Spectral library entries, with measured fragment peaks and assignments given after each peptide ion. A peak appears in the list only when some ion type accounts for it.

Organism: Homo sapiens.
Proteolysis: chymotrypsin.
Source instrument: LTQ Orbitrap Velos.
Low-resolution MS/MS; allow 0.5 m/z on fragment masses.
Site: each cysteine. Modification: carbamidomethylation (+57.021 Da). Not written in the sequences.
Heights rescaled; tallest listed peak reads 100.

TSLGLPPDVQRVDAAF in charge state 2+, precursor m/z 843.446
454.4 12 b5-H2O
472.4 9 b5
473.5 2 b5 M+1
608.1 76 y11 2+
678.5 3 y6
725.7 15 b14 2+
749.7 10 y14 2+
752.3 13 b15-H2O 2+
761.2 43 b15 2+
806.6 4 y7
807.7 2 y7 M+1
834.7 9 precursor-H2O 2+
905.7 3 y8
1008.6 2 b10
1020.7 2 y9
1117.6 5 y10
1118.7 2 y10 M+1
1214.7 100 y11
1215.7 51 y11 M+1
1263.9 3 b12
1264.8 2 b12 M+1
Reliability: firm

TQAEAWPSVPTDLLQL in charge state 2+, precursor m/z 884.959
659.4 2 a6
669.5 16 b6-H2O
687.4 65 b6
688.4 33 b6 M+1
781.6 4 y7-H2O
784.5 4 b7
799.6 58 y7
952.7 10 b9-H2O
970.6 63 b9
971.6 45 b9 M+1
985.7 5 y9
1082.8 100 y10
1168.7 2 b11
1268.9 18 y11
1269.8 18 y11 M+1
1339.9 6 y12
1340.7 4 y12 M+1
1509.9 3 b14
Reliability: firm

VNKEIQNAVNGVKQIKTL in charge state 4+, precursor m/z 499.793
214.1 3 b2
356.9 8 b6 2+
550.6 40 y10 2+
585.8 14 y11 2+
595.0 28 y16 3+
627.3 21 y17-H2O 3+
633.1 39 y17 3+
633.7 100 b12 2+
643.0 79 y12 2+
Reliability: firm

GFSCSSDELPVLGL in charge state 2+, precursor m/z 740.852
302.4 5 y3
498.4 59 y5
611.5 11 y6
626.2 5 b6
627.3 2 b6 M+1
731.9 6 precursor-H2O 2+
855.5 6 y8
870.4 14 b8
942.6 4 y9
965.5 14 b9-H2O
983.5 100 b9
1029.6 6 y10
1179.6 28 b11
1189.7 3 y11
1292.7 19 b12
1349.6 2 b13
Reliability: firm

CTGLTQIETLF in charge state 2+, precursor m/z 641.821
380.4 4 y3
509.2 10 y4
510.4 2 y4 M+1
533.4 3 b5
622.4 12 y5
633.0 100 precursor-H2O 2+
661.2 8 b6
750.5 3 y6
774.6 15 b7
851.4 4 y7
903.5 21 b8
986.6 14 b9-H2O
1004.6 26 b9
1117.6 24 b10
Reliability: firm

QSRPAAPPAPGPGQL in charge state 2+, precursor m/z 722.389
372.3 4 b3
414.4 4 y4
453.4 4 y5-H2O
523.4 2 b5-NH3
540.3 5 b5
568.4 100 y6
569.4 15 y6 M+1
594.4 24 b6-NH3
595.5 3 b6-NH3 M+1
611.4 68 b6
612.4 10 b6 M+1
657.1 29 b14 2+
708.5 3 b7
713.4 89 precursor-H2O 2+
833.6 96 y9
834.6 24 y9 M+1
859.6 28 b9-NH3
860.6 7 b9-NH3 M+1
876.6 97 b9
877.6 22 b9 M+1
904.7 7 y10
905.6 2 y10 M+1
1030.7 5 b11
1072.7 12 y12
1073.7 4 y12 M+1
Reliability: firm